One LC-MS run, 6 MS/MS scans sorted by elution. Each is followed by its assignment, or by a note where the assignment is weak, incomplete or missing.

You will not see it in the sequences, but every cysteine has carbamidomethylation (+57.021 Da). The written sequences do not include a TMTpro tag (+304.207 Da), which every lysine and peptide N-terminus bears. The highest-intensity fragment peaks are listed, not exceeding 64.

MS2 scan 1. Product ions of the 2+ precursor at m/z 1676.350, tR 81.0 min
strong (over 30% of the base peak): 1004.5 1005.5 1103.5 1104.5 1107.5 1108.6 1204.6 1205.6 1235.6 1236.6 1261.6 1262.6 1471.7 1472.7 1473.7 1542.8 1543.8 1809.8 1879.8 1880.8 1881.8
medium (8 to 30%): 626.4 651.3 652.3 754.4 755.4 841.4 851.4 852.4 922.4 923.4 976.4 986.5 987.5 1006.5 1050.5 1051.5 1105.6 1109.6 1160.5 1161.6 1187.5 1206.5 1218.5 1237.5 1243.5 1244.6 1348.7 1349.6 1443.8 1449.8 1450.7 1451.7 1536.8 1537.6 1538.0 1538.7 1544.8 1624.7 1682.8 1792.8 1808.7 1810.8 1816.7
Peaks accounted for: 651.3 y6, 851.4 y8 +TV, 922.4 y9 +A, 1050.5 y11 +GA, 1107.5 y12 +G, 1235.6 y13 +Q, 1348.7 y14 +L, 1449.8 y15 +T, 1536.8 y16 +S, 1808.7 y19 +QGS, 1879.8 y20 +A, 626.4 b3 +SSF, 754.4 b4 +Q, 841.4 b5 +S, 1004.5 b6 +Y, 1103.5 b7 +V, 1204.6 b8 +T, 1261.6 b9 +G, 1471.7 b11 +PI, 1542.8 b12 +A, 1218.5 y13-NH3, 986.5 b6-H2O, 987.5 b6-NH3, 1187.5 b8-NH3, 1243.5 b9-H2O, 1244.6 b9-NH3, 1443.8 a11, 976.4 a6 or y10-NH3, 852.4 y8 iso1, 1005.5 b6 iso1, 1104.5 b7 iso1, 1236.6 y13 iso1, 1450.7 y15 iso1, 1537.6 y16 iso1
Candidate: SSFQSYVTGPIAQGSSTLQGGAATVGGSQFR selected as M+1
ID confidence: 0.98
Formula: C139[13C]7H229N39[15N]2O49

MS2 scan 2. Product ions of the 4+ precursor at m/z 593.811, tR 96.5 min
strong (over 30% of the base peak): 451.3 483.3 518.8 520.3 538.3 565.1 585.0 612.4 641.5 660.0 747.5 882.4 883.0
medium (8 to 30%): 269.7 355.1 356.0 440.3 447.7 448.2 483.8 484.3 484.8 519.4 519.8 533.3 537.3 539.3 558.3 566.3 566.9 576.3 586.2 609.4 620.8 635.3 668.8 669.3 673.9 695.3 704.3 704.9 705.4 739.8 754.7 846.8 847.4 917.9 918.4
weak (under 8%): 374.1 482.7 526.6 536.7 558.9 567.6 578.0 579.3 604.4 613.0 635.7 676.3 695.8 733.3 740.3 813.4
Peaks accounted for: 451.3 y1 +K, 538.3 y2 +S, 269.7 y2++, 609.4 y3 +A, 566.9 y8++, 668.8 y10++ +FG, 704.3 y11++ +A, 739.8 y12++ +A, 813.4 y13++ +F, 676.3 b3 +ELE, 747.5 b4 +A, 620.8 b9++, 846.8 b13++, 882.4 b14++ +A, 917.9 b15++ +A, 519.4 a2, 539.3 y2 iso1
Candidate: ELEAFAAFGSDLDAASK, carrying a sodium ion in place of a proton (+21.982 Da) at an undetermined site
ID confidence: 0.90

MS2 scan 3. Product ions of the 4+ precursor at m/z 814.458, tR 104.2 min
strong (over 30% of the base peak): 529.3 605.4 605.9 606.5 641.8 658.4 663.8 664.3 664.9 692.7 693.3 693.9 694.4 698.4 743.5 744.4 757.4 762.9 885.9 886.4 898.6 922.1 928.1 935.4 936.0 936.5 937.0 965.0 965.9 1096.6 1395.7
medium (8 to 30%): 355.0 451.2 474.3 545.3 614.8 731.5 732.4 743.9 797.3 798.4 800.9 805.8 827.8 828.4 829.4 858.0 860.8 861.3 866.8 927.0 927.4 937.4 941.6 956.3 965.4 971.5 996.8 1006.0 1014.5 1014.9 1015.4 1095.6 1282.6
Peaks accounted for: 474.3 y4, 545.3 y5 +A, 658.4 y6 +I, 757.4 y7 +V, 743.5 y15++, 800.9 y16++ +N, 885.9 y18++ +GI, 936.5 y19++ +T, 1014.5 y21++ +VG, 731.5 b4, 941.6 b6 +PL, 935.4 b17++
Candidate: LAELPLGGTAVGTGINTPPGFSAAVIAEVAR selected as M+1
ID confidence: 0.65
Not ruled out: LAELPLGGTAVGTGIN[Deamidated]TPPGFSAAVIAEVAR (0.20)

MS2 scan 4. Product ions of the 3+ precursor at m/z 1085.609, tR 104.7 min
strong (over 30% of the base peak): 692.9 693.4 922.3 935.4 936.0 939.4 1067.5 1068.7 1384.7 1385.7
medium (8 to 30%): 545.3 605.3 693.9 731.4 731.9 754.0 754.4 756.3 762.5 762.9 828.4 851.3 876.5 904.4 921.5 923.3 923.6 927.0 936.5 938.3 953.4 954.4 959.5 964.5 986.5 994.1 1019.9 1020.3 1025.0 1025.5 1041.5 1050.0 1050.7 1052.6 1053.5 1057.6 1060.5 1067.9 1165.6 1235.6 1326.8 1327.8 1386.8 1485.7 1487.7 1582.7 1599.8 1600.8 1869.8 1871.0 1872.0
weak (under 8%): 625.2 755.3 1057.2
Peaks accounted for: 545.3 y5, 986.5 y10, 1384.7 y14, 692.9 y14++, 1485.7 y15 +T, 1599.8 y16 +N, 1871.0 y19 +TGI, 964.5 y20++ +G, 1050.0 y22++ +AV, 731.4 b4, 1326.8 b11, 935.4 b17++, 923.6 b6-H2O, 1327.8 b11 iso1, 1385.7 y14 iso1, 1872.0 y19 iso1
Candidate: LAELPLGGTAVGTGINTPPGFSAAVIAEVAR selected as M+1
ID confidence: 0.90
Formula: C140[13C]7H242N36[15N]2O44

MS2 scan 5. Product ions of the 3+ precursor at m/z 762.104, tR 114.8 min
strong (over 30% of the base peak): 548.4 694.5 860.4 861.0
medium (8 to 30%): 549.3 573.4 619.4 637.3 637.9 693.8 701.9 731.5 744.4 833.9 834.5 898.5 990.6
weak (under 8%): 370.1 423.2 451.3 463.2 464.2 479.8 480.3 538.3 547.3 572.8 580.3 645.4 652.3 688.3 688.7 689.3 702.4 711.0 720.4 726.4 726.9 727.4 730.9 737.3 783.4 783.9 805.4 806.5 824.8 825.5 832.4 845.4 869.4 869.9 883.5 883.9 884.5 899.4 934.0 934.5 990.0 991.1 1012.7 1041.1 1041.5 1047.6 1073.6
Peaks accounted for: 688.3 y7, 898.5 y9 +PL, 645.4 b4, 845.4 b6 +EA, 1073.6 b8 +ID, 637.3 b10++ +AE, 693.8 b11++ +I, 834.5 b14++ +PLA, 990.6 b17++ +VVI
Candidate: AAVVEAIDAEIPLAVVITEG
ID confidence: 0.90
Formula: C97[13C]7H175N21[15N]2O33

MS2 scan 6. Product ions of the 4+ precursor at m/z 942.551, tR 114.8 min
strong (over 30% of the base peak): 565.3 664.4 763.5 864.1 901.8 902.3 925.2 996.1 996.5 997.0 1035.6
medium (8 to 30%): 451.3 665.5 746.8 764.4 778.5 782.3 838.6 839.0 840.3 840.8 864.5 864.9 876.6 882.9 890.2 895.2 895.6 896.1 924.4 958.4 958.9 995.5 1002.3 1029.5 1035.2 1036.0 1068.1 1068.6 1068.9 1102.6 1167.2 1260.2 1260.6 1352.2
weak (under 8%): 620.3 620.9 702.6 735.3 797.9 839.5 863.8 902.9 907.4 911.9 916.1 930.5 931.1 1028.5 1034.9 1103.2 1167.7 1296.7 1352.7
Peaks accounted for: 451.3 y1 +K, 565.3 y2 +N, 664.4 y3 +V, 763.5 y4 +V, 876.6 y5 +L, 1035.6 y24+++, 620.3 b6++, 838.6 b10++, 895.2 b11++ +I, 930.5 b12++ +A, 995.5 b13++ +E, 1167.2 b16++ +DVE, 1260.2 b18++ +GE, 1352.2 b20++ +AL, 782.3 b9++ or y12++, 1102.6 y18++ or b15++, 665.5 y3 iso1
Candidate: VMQSGKPLLIIAEDVEGEALSTLVVNK selected as M+1
ID confidence: 0.95
Not ruled out: VMQ[Deamidated]SGKPLLIIAEDVEGEALSTLVVNK (0.05)
Formula: C150[13C]21H292N34[15N]6O50S

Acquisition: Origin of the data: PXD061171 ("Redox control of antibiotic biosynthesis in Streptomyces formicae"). Sample organism: Streptomyces formicae. Conditions of this sample: material: whole-cell biomass; medium: SFM agar; time: 5 days growth. Proteolytic enzyme: trypsin. Instrument and fragmentation method: Orbitrap Eclipse, CID. Fragments were measured at unit resolution, so match them within 0.5 m/z.